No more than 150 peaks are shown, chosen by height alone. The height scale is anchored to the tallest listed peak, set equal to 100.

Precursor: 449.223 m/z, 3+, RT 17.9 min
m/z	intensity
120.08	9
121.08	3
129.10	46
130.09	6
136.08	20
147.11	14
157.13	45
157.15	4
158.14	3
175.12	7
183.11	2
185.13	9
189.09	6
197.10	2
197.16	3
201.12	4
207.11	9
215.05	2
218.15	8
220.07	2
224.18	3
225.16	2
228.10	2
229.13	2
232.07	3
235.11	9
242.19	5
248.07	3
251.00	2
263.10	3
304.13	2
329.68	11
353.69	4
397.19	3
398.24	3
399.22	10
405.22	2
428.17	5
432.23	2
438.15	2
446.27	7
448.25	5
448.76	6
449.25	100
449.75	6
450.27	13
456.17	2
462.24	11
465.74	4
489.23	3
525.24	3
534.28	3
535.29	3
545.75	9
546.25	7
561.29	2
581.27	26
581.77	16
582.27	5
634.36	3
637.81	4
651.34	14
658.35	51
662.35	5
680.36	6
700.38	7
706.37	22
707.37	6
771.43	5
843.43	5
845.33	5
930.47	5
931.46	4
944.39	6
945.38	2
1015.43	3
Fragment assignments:
m/z 129.10: y1-H2O
m/z 157.13: a2
m/z 581.27: y10^2
m/z 706.37: y6
m/z 136.08: imm(Y)
m/z 581.77: y10^2+i
m/z 147.11: y1
m/z 185.13: b2
m/z 545.75: y9^2
m/z 218.15: y2
m/z 546.25: y9^2+i
m/z 130.09: y1-NH3
m/z 707.37: y6+i
m/z 930.47: y8
m/z 843.43: y7
m/z 201.12: y2-NH3
m/z 637.81: y11^2
m/z 353.69: y6^2
m/z 465.74: y8^2
m/z 489.23: int. PYEV
m/z 158.14: a2+i
Proposed peptide: ALAC[Carbamidomethyl]SHPYEVAK [very high, 99%]
Theoretical neutral mass: 1344.6496 Da
Backbone bonds with an ion: 8 of 11
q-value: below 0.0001
Precursor neutral mass: 1344.647 Da
Residues whose order the peaks leave open: P7-V10

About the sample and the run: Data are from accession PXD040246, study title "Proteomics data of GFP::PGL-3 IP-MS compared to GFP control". The sample was obtained from Caenorhabditis elegans. Experimental condition: material: embryos; treatment: heat stress (26 °C); extract: GFP-Trap immunoprecipitation. Digestion: trypsin. MS2 spectra: HCD, acquired on Orbitrap Exploris 480.